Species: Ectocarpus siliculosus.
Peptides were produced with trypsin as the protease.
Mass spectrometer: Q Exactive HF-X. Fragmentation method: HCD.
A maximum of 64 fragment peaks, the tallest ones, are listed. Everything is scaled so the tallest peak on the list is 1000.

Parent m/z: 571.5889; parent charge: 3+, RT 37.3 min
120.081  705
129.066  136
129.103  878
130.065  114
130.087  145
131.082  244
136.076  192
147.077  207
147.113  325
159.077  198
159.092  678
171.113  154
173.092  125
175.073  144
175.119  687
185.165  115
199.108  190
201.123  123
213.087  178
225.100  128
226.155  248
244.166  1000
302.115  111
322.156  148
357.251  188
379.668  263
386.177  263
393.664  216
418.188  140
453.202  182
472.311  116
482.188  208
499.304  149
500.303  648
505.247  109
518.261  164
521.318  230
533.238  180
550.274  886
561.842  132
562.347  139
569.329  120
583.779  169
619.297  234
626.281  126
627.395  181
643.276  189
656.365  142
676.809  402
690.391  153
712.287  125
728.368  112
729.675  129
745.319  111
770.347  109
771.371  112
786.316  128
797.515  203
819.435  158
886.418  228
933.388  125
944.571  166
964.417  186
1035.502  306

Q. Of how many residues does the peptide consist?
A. 15 residues in total.

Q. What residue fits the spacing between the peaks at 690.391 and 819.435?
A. The distance between the peaks is 129.044, which fits the residue mass of glutamate (E), 129.043.

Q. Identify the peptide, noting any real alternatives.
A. {"SSWDAMSEETQASKR": "confident, 99%"}

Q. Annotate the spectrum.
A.
| m/z | ion |
|---|---|
| 175.119 | y1 |
| 159.092 | imm. W |
| 676.809 | y12²⁺ |
| 1035.502 | y9 |
| 619.297 | y11²⁺ |
| 147.077 | a2 |
| 583.779 | y10²⁺ |
| 518.261 | y9²⁺ |
| 819.435 | y7 |
| 690.391 | y6 |
| 175.073 | b2 |

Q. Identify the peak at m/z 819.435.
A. That's y7 at m/z 819.435, in other words the last 7 residues (ETQASKR), charge 1+.